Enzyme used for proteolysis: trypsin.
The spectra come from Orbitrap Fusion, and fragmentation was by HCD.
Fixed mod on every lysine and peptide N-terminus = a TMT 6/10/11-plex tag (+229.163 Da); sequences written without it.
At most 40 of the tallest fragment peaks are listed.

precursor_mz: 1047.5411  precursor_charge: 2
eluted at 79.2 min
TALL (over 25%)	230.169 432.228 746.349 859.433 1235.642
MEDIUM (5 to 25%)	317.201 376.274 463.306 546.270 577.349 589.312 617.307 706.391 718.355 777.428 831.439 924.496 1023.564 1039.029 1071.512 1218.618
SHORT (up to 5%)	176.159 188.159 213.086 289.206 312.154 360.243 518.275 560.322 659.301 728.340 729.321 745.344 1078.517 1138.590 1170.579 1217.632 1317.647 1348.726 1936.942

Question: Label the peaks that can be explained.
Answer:
y1 +K: 376.274
y2 +S: 463.306
y3 +N: 577.349
y4 +E: 706.391
y5 +A: 777.428
y6 +F: 924.496
y7 +V: 1023.564
y8 +D: 1138.590
y9 +P: 1235.642
y10 +I: 1348.726
b1 +S: 317.201
b2 +D: 432.228
b3 +N: 546.270
b4 +A: 617.307
b5 +E: 746.349
b6 +I: 859.433
b8 +PD: 1071.512
b9 +V: 1170.579
b10 +F: 1317.647
y3-NH3: 560.322
y9-H2O: 1217.632
y9-NH3: 1218.618
b5-H2O: 728.340
b5-NH3: 729.321
a1: 289.206
a3: 518.275
a4: 589.312
a5: 718.355
a6: 831.439
precursor-NH3²⁺: 1039.029
int PD: 213.086
int PDV: 312.154
int PDVFAE: 659.301
intact tag: 230.169

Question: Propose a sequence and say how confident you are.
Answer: SDNAEIPDVFAENSK, firm